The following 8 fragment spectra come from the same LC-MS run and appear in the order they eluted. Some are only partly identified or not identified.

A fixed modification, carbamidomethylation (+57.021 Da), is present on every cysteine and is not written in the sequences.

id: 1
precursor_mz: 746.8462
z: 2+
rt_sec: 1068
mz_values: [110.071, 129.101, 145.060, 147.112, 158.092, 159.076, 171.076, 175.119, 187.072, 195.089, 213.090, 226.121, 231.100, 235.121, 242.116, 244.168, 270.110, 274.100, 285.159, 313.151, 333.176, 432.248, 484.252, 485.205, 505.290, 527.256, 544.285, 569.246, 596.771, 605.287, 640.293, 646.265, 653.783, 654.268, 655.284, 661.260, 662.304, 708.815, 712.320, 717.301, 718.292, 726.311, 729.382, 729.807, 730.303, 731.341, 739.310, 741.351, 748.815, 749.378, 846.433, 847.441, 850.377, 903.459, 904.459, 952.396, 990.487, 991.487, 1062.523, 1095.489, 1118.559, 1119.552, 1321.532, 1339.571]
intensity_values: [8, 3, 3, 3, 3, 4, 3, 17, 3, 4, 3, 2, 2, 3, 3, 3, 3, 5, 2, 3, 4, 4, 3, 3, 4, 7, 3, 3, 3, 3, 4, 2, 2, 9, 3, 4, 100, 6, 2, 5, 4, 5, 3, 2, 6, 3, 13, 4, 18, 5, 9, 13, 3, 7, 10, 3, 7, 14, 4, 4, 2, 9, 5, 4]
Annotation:
129.10 y1-H2O
145.06 b2
147.11 y1
274.10 b3
333.18 y3
432.25 y4
485.21 b6-H2O
726.31 b9-H2O
749.38 y7
846.43 y8
903.46 y9
990.49 y10
1118.56 y12
Possible identities:
- SGETGASGPP(ox)GFVGEK (about even, 40%)
Measured neutral mass: 1491.678 Da

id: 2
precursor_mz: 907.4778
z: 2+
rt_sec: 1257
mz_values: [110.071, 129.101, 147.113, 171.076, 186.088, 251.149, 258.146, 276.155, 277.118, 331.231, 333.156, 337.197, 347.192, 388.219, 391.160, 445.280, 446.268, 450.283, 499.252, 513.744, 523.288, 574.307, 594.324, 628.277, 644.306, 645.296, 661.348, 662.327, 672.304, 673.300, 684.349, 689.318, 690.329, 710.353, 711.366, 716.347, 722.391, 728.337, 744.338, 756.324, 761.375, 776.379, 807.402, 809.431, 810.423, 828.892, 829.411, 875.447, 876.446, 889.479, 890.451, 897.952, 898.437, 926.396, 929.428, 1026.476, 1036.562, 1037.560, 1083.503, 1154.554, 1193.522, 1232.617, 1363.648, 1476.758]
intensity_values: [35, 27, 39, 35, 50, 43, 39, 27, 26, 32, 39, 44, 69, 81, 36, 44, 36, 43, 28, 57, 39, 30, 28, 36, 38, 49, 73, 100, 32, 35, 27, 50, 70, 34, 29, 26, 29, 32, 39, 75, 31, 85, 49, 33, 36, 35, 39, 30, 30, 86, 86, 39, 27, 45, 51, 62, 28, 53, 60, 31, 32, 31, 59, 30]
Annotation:
110.07 Imm-H
129.10 y1-H2O
147.11 y1
258.15 y2-H2O
276.16 y2
337.20 b3
347.19 y3
450.28 b4
661.35 y7
776.38 y8
809.43 b7
875.45 y9
876.45 y9 isotope
897.95 prec-NH3++
1036.56 b9
1037.56 b9 isotope
Possible identities:
- KAHLMEVQVN(deam)GGTVAEK at M+2 (highly likely, 90%)
Explained intensity: 25%
Measured neutral mass: 1812.941 Da (M+2 peak)

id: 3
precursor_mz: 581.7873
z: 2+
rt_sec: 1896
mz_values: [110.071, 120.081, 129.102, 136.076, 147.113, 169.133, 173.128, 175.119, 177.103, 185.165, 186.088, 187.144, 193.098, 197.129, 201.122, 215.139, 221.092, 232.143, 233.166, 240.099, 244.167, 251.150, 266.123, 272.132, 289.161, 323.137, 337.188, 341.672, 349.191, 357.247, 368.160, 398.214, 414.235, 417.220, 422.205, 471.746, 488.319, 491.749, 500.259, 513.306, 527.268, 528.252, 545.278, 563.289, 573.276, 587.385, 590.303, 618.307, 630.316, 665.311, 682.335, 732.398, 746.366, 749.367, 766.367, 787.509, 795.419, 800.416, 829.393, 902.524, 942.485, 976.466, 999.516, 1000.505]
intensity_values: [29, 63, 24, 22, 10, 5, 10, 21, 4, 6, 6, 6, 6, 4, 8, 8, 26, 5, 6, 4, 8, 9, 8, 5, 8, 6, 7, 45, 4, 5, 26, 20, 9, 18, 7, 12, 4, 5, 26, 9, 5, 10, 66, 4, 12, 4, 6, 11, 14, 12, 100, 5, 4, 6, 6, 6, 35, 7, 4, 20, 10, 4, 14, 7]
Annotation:
110.07 Imm-H
120.08 Imm-F
136.08 Imm-Y
175.12 y1
193.10 a2
221.09 b2
251.15 LH internal
266.12 HQ internal
272.13 y2-NH3
289.16 y2
341.67 y5++
368.16 b3
398.21 y6++
417.22 y3
471.75 y7++
491.75 y8-NH3++
500.26 y8++
527.27 y4-H2O
528.25 y4-NH3
545.28 y4
573.28 prec-NH3++
590.30 a5
618.31 b5
665.31 y5-NH3
682.34 y5
746.37 b6
795.42 y6
942.49 y7
999.52 y8
Possible identities:
- YGFLHQQNR (almost certain, 99%)
Explained intensity: 71%
Measured neutral mass: 1161.560 Da

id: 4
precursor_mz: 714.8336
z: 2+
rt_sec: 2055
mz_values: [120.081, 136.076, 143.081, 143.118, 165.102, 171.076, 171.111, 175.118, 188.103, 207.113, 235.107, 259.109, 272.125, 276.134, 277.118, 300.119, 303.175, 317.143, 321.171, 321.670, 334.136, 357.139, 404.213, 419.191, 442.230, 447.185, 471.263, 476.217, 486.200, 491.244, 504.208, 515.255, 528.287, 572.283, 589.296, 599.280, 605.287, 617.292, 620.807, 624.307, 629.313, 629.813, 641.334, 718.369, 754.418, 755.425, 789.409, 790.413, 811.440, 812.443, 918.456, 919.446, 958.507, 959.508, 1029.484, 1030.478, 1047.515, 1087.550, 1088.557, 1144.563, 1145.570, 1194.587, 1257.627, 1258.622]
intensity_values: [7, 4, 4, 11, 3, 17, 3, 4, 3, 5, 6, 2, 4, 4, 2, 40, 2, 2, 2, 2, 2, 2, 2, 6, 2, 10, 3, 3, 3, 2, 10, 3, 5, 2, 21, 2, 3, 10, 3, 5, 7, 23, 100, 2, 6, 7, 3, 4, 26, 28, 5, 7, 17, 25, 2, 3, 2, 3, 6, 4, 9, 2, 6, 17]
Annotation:
120.08 Imm-F
136.08 Imm-Y
207.11 a2
235.11 b2
404.21 y4
491.24 y5
515.26 y10-H2O++
605.29 y6
624.31 y12-H2O++
718.37 y7
789.41 y8
918.46 y9
1029.48 y10-H2O
1030.48 y10-NH3
1047.52 y10
1194.59 y11
Possible identities:
- YAFQ(deam)EALNSAGEK (more likely than not, 80%)
Measured neutral mass: 1427.653 Da

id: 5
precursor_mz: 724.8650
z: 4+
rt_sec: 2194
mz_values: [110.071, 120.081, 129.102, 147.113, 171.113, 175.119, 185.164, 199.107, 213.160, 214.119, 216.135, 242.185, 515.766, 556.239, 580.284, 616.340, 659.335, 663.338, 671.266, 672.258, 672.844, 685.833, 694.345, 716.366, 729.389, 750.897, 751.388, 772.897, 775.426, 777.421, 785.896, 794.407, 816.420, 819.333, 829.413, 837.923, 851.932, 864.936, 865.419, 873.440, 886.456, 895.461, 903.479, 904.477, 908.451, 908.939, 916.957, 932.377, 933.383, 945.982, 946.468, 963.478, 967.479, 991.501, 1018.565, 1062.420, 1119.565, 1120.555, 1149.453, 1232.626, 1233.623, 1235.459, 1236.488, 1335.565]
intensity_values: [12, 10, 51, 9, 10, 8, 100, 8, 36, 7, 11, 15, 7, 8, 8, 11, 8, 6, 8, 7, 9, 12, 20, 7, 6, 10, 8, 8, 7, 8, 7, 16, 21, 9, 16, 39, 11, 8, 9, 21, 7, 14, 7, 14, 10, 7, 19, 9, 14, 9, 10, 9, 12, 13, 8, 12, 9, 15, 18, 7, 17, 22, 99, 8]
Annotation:
120.08 Imm-F
175.12 y1
242.19 b2
515.77 y9++
580.28 y10++
616.34 y6
685.83 y12-NH3++
694.35 y12++
750.90 y13++
785.90 y14-NH3++
794.41 y14++
829.41 y15-NH3++
837.92 y15++
873.44 y16++
908.45 y17-NH3++
916.96 y17++
946.47 b9-NH3
967.48 y18++
Possible identities:
- LKPTMSFSATSASSLAR(cit)EEREPSISGR (about even, 40%)
Measured neutral mass: 2895.431 Da

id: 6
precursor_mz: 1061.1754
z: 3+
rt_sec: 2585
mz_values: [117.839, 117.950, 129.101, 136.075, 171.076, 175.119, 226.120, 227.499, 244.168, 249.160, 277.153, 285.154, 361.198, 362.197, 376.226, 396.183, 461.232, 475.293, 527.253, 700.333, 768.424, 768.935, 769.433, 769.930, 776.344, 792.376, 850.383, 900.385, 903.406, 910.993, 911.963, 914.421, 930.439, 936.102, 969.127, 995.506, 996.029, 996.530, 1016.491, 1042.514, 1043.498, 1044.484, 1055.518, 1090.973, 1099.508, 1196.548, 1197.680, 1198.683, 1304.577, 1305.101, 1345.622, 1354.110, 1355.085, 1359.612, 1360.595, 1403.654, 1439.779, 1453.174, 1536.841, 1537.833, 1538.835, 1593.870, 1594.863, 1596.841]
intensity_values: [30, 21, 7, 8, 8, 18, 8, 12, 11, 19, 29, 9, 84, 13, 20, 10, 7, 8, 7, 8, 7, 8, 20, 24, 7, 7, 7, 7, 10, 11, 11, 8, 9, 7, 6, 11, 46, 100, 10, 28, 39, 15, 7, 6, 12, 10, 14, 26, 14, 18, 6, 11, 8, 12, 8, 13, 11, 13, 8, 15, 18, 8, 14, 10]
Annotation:
129.10 y1-H2O
136.08 Imm-Y
249.16 a2
277.15 b2
285.15 AVN internal
376.23 b3
461.23 y4
475.29 b4
911.96 b16++
936.10 y26+++
969.13 y27+++
1055.52 prec-NH3+++
1090.97 y20-NH3++
1099.51 y20++
1196.55 y22++
1304.58 y24++
1345.62 y25-NH3++
1354.11 y25++
1359.61 y13
1403.65 y26++
1453.17 y27++
Possible identities:
- YLVVVTDGHPLEGYKEPCGGLEDAVNEAK and a sodium ion in place of a proton (+21.982 Da), position not fixed by the fragments (about even, 40%)
Measured neutral mass: 3180.504 Da

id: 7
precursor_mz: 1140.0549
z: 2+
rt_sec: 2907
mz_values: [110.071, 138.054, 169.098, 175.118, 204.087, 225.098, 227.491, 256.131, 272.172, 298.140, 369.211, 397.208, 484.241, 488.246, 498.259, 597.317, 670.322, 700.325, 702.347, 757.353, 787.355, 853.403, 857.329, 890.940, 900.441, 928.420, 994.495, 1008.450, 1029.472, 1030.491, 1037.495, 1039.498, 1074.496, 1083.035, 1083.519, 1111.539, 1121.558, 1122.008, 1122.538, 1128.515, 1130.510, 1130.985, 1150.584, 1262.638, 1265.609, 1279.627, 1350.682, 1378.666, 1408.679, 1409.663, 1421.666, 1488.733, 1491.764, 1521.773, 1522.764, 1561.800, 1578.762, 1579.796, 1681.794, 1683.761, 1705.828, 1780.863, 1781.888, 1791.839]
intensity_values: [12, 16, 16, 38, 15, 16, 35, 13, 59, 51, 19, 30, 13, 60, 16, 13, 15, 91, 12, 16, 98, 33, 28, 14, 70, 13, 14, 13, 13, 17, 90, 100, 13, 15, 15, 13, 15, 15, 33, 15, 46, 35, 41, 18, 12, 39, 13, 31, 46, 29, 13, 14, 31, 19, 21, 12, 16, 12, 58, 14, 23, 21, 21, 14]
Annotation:
110.07 Imm-H
169.10 PA internal
175.12 y1
256.13 SPA internal
272.17 y2
298.14 PAE internal
369.21 b4
397.21 PAEV internal
488.25 y4
498.26 b5
597.32 b6
670.32 PAEVCL internal
700.33 y6
757.35 b7
787.36 y7
890.94 y15++
900.44 y8
1030.49 y18-H2O++
1037.50 y9
1039.50 y18++
1074.50 y19-NH3++
1128.52 b10
1150.58 y10
1279.63 y11
1378.67 b12
1408.68 y12
1491.76 b13
1521.77 y13
1522.76 y13 isotope
1578.76 b14
1681.79 y14
1780.86 y15
Possible identities:
- LSPAEVCLEELHLSPDSEPR at M+1 (almost certain, 99%)
Explained intensity: 66%
Measured neutral mass: 2278.095 Da (M+1 peak)

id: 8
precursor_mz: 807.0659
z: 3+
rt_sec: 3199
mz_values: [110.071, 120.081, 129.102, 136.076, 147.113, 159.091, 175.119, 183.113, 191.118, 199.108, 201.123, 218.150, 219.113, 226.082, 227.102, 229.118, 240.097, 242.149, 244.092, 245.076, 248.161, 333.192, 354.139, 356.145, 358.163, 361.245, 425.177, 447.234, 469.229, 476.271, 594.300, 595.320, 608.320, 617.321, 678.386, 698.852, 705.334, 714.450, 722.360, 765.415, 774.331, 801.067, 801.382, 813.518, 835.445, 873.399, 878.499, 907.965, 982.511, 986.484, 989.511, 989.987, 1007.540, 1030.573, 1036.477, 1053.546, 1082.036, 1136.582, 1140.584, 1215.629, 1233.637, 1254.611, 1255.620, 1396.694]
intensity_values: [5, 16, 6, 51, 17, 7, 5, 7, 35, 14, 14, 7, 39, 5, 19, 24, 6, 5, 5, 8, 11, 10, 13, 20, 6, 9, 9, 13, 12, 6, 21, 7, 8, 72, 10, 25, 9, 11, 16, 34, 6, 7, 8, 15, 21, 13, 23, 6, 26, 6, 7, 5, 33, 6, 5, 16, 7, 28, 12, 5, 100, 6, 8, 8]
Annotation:
120.08 Imm-F
129.10 y1-H2O
136.08 Imm-Y
147.11 y1
201.12 y2-NH3
218.15 y2
240.10 b2-NH3
354.14 b3-NH3
425.18 b4-NH3
714.45 y7
801.07 prec-H2O+++
813.52 y8
907.97 y18++
1082.04 y21++
Possible identities:
- QQNAYGGFSSTQDTVVALQALAK and a sodium ion in place of a proton (+21.982 Da), position not fixed by the fragments (about even, 40%)
Measured neutral mass: 2418.176 Da

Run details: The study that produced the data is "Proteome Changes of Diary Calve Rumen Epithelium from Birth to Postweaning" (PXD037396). Origin (species): Bos taurus. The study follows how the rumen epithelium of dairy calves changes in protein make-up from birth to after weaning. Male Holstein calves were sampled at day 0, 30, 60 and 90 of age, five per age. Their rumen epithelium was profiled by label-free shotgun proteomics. Protease used: trypsin. Instrument = Q Exactive HF; fragmentation = HCD.